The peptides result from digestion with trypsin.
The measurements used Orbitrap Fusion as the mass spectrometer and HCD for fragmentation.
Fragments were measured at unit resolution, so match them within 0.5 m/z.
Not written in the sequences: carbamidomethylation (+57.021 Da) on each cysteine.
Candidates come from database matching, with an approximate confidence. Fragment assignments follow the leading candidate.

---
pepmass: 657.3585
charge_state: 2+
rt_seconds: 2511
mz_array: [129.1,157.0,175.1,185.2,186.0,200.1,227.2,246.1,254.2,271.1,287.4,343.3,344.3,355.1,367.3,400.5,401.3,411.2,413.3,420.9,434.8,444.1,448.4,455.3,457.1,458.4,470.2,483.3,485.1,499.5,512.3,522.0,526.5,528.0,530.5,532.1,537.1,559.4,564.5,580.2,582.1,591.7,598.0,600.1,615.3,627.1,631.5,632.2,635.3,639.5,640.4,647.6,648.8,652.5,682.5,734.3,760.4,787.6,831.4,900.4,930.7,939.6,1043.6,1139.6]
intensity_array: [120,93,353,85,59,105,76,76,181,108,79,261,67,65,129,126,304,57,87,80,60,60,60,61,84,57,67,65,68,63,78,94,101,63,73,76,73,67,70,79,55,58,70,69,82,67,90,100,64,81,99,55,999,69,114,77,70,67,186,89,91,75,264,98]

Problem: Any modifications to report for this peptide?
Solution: No, there is none to report.

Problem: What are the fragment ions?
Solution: 175.1 y1 +R, 632.2 y5, 760.4 y6 +Q, 831.4 y7 +A, 1043.6 y9 +LV, 271.1 b2 +NR, 483.3 b4 +LV, 682.5 b6 +AQ, 939.6 b8 +WA, 1139.6 b10 +AE, 157.0 y1-H2O, 615.3 y5-NH3, 254.2 b2-NH3, 367.3 b3-NH3, 455.3 a4, 648.8 p-H2O 2+

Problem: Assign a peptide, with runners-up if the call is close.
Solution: NRLVAQWAAER
P(correct): 99%

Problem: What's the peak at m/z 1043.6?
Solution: That's y9 at m/z 1043.6, in other words the last 9 residues (LVAQWAAER), charge 1+.

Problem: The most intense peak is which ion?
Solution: The signal at m/z 648.8 is annotated p-H2O 2+: the whole peptide after loss of water.

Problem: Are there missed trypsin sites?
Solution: 1 (after R2).

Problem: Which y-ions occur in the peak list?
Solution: y1, y5, y6, y7 and y9.